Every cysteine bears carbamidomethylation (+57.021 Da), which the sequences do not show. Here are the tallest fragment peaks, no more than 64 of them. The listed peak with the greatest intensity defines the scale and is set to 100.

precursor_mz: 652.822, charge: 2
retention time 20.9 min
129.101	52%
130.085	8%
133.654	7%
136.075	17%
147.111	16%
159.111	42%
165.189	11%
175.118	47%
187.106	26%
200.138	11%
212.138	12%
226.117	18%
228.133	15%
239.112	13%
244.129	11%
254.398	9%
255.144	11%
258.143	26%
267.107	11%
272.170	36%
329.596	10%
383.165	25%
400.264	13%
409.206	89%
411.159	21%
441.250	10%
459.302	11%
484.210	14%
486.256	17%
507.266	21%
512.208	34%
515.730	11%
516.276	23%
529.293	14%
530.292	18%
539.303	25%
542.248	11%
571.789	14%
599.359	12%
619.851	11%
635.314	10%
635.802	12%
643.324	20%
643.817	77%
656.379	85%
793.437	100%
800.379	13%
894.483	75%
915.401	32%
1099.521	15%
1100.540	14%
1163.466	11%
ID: GSEHTHGAQKPR, probability 99%
Elemental formula: C53H85N21O18
Intensity explained: 50%
Bonds covered: 8 of 11
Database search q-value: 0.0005
From protein: Large ribosomal subunit protein uL13 (rplM, A5FJH1)
Location: 132-143
Measured neutral mass: 1303.629 Da
Order not fixed by the main ion series: G1-E3, A8-Q9
Annotated peaks:
129.101	52% [unassigned]
130.085	8% [unassigned]
133.654	7% [unassigned]
136.075	17% [unassigned]
147.111	16% [unassigned]
159.111	42% [unassigned]
165.189	11% [unassigned]
175.118	47% [y1]
187.106	26% [unassigned]
200.138	11% [unassigned]
212.138	12% [unassigned]
226.117	18% [unassigned]
228.133	15% [unassigned]
239.112	13% [HT internal]
244.129	11% [unassigned]
254.398	9% [unassigned]
255.144	11% [y2-NH3]
258.143	26% [unassigned]
267.107	11% [EH internal]
272.170	36% [y2]
329.596	10% [unassigned]
383.165	25% [a4]
400.264	13% [y3]
409.206	89% [unassigned]
411.159	21% [b4]
441.250	10% [unassigned]
459.302	11% [unassigned]
484.210	14% [a5]
486.256	17% [unassigned]
507.266	21% [y9-H2O²⁺]
512.208	34% [b5]
515.730	11% [unassigned]
516.276	23% [y9²⁺]
529.293	14% [unassigned]
530.292	18% [unassigned]
539.303	25% [unassigned]
542.248	11% [unassigned]
571.789	14% [y10-H2O²⁺]
599.359	12% [y5]
619.851	11% [unassigned]
635.314	10% [unassigned]
635.802	12% [unassigned]
643.324	20% [unassigned]
643.817	77% [p-H2O²⁺]
656.379	85% [y6]
793.437	100% [y7]
800.379	13% [unassigned]
894.483	75% [y8]
915.401	32% [unassigned]
1099.521	15% [unassigned]
1100.540	14% [unassigned]
1163.466	11% [unassigned]

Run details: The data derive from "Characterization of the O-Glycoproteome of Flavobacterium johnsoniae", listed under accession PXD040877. Organism of origin: Flavobacterium johnsoniae UW101. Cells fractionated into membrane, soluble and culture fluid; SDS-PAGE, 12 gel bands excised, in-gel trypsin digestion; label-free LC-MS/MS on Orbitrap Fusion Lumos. Experimental condition: strain: UW101; material: soluble fraction; extract: SDS-PAGE gel bands, trypsin digest. Proteolysis was carried out with trypsin. Instrument of acquisition: Orbitrap Fusion Lumos.